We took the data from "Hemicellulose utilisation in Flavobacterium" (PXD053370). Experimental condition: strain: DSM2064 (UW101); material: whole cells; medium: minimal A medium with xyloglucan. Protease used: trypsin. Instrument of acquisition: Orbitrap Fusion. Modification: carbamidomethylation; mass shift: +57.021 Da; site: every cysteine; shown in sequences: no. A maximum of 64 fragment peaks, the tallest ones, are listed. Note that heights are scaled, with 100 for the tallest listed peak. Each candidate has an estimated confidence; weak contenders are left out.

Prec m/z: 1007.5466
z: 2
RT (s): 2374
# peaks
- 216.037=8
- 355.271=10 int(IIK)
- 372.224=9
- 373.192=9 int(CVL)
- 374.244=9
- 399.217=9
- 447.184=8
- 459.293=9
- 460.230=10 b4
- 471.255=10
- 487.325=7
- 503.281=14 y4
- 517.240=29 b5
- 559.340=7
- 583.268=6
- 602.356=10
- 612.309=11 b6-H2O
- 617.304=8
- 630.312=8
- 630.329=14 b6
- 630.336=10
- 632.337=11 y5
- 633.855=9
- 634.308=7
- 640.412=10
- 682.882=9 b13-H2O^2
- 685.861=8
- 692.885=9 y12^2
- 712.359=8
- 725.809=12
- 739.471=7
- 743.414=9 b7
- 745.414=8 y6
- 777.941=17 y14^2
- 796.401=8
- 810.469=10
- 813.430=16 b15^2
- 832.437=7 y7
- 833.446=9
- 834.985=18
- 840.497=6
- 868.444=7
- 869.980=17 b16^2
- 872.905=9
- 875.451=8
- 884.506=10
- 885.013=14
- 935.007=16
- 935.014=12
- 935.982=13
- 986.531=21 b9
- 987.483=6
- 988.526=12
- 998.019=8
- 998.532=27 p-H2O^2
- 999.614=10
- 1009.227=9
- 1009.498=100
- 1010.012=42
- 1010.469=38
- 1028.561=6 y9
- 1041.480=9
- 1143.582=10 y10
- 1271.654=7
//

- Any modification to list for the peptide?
  No modifications to list.

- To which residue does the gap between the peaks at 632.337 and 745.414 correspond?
  The separation is 113.077, consistent with leucine or isoleucine (L/I) at residue mass 113.084.

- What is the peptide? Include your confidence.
  SCVLGIIKDPVSIENIEK (high)

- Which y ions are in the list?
  y4, y5, y6, y7, y9, y10, y12 and y14.

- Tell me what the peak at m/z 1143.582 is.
  m/z 1143.582: y10, the last 10 residues (DPVSIENIEK), charge 1+.

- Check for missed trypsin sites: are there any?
  The chain stayed uncut after K8, which makes 1.